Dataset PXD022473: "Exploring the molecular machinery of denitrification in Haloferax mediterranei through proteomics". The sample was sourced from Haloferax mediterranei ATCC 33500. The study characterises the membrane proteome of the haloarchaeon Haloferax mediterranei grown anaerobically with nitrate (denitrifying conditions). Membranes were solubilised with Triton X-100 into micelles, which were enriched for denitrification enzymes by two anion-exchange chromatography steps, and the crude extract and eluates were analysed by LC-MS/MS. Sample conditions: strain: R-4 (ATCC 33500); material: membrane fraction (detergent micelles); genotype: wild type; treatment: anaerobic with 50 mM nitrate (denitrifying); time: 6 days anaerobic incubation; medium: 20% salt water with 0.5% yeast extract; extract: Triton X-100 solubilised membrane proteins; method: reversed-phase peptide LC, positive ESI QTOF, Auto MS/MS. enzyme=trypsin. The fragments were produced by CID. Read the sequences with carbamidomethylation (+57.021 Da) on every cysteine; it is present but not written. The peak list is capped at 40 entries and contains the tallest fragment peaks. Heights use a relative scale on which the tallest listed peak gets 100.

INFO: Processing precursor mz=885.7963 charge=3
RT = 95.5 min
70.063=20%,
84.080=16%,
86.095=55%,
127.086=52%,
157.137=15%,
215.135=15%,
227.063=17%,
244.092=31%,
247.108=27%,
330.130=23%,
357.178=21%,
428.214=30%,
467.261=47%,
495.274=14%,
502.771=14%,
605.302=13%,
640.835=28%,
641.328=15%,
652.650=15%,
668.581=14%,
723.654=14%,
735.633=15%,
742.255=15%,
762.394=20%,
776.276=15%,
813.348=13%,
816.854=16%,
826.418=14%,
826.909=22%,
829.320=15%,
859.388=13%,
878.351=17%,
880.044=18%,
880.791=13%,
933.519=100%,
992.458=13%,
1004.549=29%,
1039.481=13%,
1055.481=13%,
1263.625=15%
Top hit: DQLASVHINMK(+43.01)IEEAPFATLTQR
Match probability: 25%
Precursor neutral mass: 2654.367 Da
Peaks accounted for: 933.519 [y8]; 467.261 [y8²⁺]; 1004.549 [y9]; 502.771 [y9²⁺]; 244.092 [b2]; 357.178 [b3]; 428.214 [b4]; 640.835 [b11²⁺]; 826.418 [b14²⁺]; 227.063 [b2-NH3]; 1263.625 [b11-NH3]; 330.130 [int(EEA)]; 70.063 [imm(P)]; 86.095 [imm(L/I)]